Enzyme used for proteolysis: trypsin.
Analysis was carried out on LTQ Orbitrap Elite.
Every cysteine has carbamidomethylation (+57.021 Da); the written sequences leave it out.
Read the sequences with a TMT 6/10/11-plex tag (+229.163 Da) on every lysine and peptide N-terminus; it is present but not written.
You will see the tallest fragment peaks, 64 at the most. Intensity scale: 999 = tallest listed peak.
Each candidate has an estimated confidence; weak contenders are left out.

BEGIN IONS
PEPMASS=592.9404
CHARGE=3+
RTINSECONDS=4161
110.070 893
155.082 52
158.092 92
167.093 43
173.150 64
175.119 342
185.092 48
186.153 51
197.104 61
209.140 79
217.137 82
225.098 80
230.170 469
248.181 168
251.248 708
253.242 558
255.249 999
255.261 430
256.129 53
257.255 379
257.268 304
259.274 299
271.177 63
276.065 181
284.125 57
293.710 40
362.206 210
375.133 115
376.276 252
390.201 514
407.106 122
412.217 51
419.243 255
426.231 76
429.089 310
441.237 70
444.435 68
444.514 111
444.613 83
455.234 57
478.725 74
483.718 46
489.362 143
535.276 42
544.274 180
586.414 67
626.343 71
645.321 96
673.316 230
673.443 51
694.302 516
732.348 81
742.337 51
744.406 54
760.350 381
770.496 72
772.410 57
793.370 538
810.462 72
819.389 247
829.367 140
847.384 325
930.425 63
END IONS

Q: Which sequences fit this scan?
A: CPGESSHVCDMIR
How sure: confident, 99%

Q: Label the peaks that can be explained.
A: Imm-H = 110.07, y1-NH3 = 158.09, y1 = 175.12, tag ion = 230.17, y2-NH3 = 271.18, PGE internal = 284.13, a1 = 362.21, VCD internal = 375.13, b1 = 390.20, CDM internal = 407.11, y3 = 419.24, b7-H2O++ = 483.72, b3 = 544.27, a4 = 645.32, b4 = 673.32, y5 = 694.30, b5-H2O = 742.34, b5 = 760.35, y6 = 793.37, a6 = 819.39, b6-H2O = 829.37, b6 = 847.38, y7 = 930.43

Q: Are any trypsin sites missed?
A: Zero.

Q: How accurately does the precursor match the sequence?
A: Against the calculated m/z of 592.9391, the error is +2.1 ppm.

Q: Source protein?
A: Palmitoyl-protein thioesterase 1 (A0A3Q2EBQ6), residues 149 to 161.